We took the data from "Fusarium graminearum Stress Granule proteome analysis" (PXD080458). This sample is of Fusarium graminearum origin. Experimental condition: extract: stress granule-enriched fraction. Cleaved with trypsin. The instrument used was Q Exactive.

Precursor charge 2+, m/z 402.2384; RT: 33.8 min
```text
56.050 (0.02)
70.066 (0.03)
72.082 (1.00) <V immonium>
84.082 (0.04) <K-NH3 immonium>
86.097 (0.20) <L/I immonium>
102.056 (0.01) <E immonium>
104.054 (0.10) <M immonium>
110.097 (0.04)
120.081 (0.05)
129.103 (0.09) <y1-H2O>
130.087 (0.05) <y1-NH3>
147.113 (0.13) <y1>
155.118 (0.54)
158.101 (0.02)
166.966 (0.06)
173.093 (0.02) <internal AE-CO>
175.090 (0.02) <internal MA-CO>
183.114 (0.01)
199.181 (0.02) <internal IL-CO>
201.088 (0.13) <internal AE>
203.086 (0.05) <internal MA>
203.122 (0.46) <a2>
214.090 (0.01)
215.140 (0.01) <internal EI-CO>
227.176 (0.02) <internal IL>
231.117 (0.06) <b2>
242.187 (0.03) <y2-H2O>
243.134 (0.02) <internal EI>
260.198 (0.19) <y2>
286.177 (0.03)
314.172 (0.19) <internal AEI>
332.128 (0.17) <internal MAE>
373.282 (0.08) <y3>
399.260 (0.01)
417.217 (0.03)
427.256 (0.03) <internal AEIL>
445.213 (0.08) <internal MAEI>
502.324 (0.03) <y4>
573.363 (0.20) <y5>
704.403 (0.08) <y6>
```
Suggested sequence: VMAEILK - 99%
Modifications: none
Molecular formula: C36H66N8O10S
Calculated monoisotopic mass: 802.4623 Da
Precursor mass error: -0.0 ppm
Share of listed intensity explained: 81%
Backbone bonds with an ion: 6 of 6
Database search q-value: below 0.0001
From protein: NADH-ubiquinone oxidoreductase 24 kDa subunit, mitochondrial (FUG_LOCUS35063, A0A4U9EL48)
Position in protein: 106-112
Taxon: Gibberella zeae
Observed mass: 802.462 Da